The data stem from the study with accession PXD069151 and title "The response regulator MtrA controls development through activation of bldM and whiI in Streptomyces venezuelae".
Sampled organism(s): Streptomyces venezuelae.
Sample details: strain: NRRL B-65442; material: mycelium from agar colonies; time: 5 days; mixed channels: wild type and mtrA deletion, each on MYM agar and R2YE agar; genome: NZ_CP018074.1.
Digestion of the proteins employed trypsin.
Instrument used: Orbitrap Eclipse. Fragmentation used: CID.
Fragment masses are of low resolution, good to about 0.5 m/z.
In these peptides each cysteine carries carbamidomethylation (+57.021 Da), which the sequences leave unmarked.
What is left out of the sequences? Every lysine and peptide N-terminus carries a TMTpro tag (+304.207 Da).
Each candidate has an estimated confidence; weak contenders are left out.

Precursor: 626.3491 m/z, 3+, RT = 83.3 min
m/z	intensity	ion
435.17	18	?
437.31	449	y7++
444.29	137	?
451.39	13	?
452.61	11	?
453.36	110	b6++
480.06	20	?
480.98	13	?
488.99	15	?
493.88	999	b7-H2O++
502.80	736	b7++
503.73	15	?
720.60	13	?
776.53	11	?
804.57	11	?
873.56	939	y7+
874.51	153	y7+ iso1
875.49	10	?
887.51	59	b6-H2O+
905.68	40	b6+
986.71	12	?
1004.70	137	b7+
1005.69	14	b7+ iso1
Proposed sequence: LVGTETVPPDLFER [high]
PTMs: only the fixed ones
Precursor error: -0.6 ppm
Share of listed intensity explained: 92%
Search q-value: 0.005
Residues whose order the peaks leave open: L1-T6, P8-R14